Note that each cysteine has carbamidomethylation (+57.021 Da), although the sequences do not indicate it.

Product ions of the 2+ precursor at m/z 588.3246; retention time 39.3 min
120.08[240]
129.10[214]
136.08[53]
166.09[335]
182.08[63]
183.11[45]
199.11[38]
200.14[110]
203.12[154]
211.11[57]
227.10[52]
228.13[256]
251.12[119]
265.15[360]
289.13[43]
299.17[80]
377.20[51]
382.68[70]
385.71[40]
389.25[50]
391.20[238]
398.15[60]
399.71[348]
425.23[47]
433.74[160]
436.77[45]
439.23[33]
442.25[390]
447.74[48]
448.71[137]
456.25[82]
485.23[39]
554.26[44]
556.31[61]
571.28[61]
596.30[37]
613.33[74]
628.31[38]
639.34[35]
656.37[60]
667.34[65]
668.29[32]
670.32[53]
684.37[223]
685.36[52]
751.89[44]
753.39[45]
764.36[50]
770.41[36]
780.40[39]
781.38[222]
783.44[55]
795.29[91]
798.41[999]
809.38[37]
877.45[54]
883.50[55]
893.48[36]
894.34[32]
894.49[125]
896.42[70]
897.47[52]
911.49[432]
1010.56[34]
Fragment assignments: y1 +F at 166.09, y2 +V at 265.15, b2 +LN at 228.13, b3 +A at 299.17, b5 +KE at 556.31, b6 +Q at 684.37, b7 +N at 798.41, b7++ at 399.71, b8 +I at 911.49, b8++ at 456.25, b9 +V at 1010.56, b2-NH3 at 211.11, b6-NH3 at 667.34, b7-H2O at 780.40, b7-NH3 at 781.38, b7-NH3++ at 391.20, b8-H2O at 893.48, b8-NH3++ at 447.74, a2 at 200.14, a6 at 656.37, a7 at 770.41, a8 at 883.50, internal-EQNI at 485.23, F immonium at 120.08
Top candidate: LNAKEQNIVF (confidence 99%)
Chemical formula: C53H86N14O16; Monoisotopic mass: 1174.6346 Da; Backbone bonds with an ion: 7 of 9; Observed mass: 1174.635 Da; Order not fixed by the main ion series: L1-N2, K4-E5

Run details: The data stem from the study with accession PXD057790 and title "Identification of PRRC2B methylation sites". The sample was obtained from Homo sapiens. Experimental condition: strain: HEK 293T; extract: chymotrypsin digest. Proteins were digested with chymotrypsin. Instrument: Q Exactive; fragmentation: HCD.